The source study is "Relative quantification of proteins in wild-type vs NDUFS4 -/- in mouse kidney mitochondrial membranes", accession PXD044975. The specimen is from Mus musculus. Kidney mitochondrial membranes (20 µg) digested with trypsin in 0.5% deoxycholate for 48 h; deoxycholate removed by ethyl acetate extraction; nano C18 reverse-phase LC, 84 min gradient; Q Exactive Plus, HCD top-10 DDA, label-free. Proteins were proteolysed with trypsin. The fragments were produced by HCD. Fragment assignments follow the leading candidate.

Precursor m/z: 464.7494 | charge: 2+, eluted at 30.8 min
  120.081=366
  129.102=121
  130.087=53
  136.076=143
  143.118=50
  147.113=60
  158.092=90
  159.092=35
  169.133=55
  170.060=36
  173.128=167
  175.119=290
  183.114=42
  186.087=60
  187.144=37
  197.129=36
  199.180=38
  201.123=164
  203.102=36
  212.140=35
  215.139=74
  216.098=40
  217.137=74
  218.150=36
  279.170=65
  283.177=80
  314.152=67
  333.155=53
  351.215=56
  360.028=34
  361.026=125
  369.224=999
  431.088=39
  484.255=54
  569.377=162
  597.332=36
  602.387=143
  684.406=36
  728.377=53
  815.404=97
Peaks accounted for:
175.12  y1 +R
369.22  y3 +PP
484.26  y4 +D
597.33  y5 +I
728.38  y6 +M
815.40  y7 +S
201.12  b2 +IS
158.09  y1-NH3
351.22  y3-H2O
183.11  b2-H2O
314.15  b3-H2O
173.13  a2
Interpretation: ISMIDPPR
Probability correct: 80%
Competing matches: LSMIDPPR, probability 20%
The sequence fits with Ile and with Leu.